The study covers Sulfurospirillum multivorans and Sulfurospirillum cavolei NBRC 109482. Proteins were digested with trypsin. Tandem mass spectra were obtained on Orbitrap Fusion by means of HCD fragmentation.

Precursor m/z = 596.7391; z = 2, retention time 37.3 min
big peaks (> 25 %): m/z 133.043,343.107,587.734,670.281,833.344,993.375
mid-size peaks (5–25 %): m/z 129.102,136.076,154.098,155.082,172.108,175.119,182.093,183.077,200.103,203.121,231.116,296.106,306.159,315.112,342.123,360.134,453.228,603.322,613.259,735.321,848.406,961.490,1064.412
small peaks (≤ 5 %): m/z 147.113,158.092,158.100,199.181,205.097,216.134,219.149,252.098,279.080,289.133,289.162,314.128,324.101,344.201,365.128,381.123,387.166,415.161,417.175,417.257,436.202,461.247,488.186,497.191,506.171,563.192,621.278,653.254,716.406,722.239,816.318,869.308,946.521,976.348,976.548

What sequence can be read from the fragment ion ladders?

The 2+ precursor at m/z 596.7391 corresponds to a neutral mass of 1191.464 Da.

From the C-terminus, the y series, with water plus one proton (19.018) as its origin:
y1 175.119: +156.101 = R
y2 306.159: +131.040 = M
y3 453.228: +147.069 = F
y4 613.259: +160.031 = C(+57.02)
y5 670.281: +57.022 = G
y6 833.344: +163.063 = Y
y7 993.375: +160.031 = C(+57.02)
y8 1064.412: +71.037 = A
Spacing between the final y ion and MH+: 128.06 = Q

Beginning at a proton (1.007), read the b ions from the N-terminus:
b2 200.103: +199.096 = tentatively A + Q, order unknown
b3 360.134: +160.031 = C(+57.02)

The assignment is QAC(+57.02)YGC(+57.02)FMR, and calculation gives its mass as 1191.462 Da.

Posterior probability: 0.99
Labelled peaks: 133.043 -> imm C(cam), 136.076 -> imm Y, 158.092 -> y1-NH3, 172.108 -> a2, 175.119 -> y1, 182.093 -> b2-H2O, 183.077 -> b2-NH3, 200.103 -> b2, 289.133 -> y2-NH3, 296.106 -> internal C(+57.02)Y-CO, 306.159 -> y2, 324.101 -> internal C(+57.02)Y, 342.123 -> b3-H2O, 343.107 -> b3-NH3, 360.134 -> b3, 365.128 -> internal GC(+57.02)F, 381.123 -> internal C(+57.02)YG, 417.175 -> y6++, 436.202 -> y3-NH3, 453.228 -> y3, 497.191 -> y7++, 506.171 -> b4-NH3, 563.192 -> b5-NH3, 587.734 -> precursor-H2O++, 613.259 -> y4, 653.254 -> y5-NH3, 670.281 -> y5, 722.239 -> b6-H2O, 816.318 -> y6-NH3, 833.344 -> y6, 869.308 -> b7-H2O, 976.348 -> y7-NH3, 993.375 -> y7, 1064.412 -> y8
Probably mixed in: MVIINC(+57.02)ATGGR, charge 2, m/z 596.30; its peaks: 231.116 -> b2, 289.162 -> y3, 344.201 -> b3, 461.247 -> y5, 621.278 -> y6, 735.321 -> y7, 848.406 -> y8, 961.490 -> y9